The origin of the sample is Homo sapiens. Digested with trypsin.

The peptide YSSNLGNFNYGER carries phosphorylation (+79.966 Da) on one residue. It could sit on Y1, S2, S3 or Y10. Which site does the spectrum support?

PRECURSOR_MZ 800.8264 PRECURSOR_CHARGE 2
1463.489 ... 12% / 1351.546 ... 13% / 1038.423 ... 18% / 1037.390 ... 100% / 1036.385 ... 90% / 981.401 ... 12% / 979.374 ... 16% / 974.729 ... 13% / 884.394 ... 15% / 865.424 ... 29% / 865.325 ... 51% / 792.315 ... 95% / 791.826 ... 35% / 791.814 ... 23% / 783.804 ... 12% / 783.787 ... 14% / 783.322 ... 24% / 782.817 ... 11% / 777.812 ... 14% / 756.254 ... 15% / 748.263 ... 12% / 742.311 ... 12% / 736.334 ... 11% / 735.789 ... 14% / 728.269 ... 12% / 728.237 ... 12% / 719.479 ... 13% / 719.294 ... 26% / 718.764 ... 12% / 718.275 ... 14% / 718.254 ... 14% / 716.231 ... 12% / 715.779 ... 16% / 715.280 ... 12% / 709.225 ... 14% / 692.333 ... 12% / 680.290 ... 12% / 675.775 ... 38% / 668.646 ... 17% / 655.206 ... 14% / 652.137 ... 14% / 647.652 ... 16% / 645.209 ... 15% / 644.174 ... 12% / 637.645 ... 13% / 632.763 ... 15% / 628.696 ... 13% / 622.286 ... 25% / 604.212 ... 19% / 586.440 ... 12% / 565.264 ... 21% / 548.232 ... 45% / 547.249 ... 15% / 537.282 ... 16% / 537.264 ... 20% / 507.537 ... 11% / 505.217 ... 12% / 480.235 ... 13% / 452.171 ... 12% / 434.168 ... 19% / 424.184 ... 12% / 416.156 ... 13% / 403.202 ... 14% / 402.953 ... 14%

Compatible with b6+ at 622.286, y6+ at 865.325 and y8+ at 1036.385: Y10. Not compatible: S3. A fit to y11++ at 675.775, y6+ at 865.325 and y8+ at 1036.385 is obtained with Y10 and not with S2. A modification at Y10 accounts for y11++ at 675.775, y6+ at 865.325 and y8+ at 1036.385, whereas one at Y1 does not. The modified site is Y10, giving YSSNLGNFNY[+79.9663]GER.

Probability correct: 99%
Matched peaks: a4+ at 424.184, b4-H2O+ at 434.168, b4+ at 452.171, a5+ at 537.264, b5-H2O+ at 547.249, b5-NH3+ at 548.232, b5+ at 565.264, y4+ at 604.212, b6+ at 622.286, y11++ at 675.775, y5+ at 718.254, y12++ at 719.294, b7+ at 736.334, p-H2O++ at 791.814, p-NH3++ at 792.315, y6+ at 865.325, y7+ at 979.374, y8+ at 1036.385, y8+ 13C at 1037.390